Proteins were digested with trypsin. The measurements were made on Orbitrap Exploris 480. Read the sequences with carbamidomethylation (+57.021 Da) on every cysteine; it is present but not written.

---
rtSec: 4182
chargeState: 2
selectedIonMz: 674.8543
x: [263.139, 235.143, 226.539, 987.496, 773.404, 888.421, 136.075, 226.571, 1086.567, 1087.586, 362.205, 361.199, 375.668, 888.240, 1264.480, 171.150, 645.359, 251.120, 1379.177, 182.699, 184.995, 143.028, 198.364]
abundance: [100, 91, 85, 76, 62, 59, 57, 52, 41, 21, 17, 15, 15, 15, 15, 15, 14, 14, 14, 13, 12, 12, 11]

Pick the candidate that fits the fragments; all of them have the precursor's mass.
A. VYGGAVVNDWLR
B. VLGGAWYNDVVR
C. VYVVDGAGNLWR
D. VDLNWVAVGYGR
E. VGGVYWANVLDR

Final answer: C, VYVVDGAGNLWR.

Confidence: 0.99
Marked peaks: Imm-Y = 136.075; a2 = 235.143; b2 = 263.139; y2 = 361.199; b3 = 362.205; y5 = 645.359; y7 = 773.404; y8 = 888.421; y9 = 987.496; y10 = 1086.567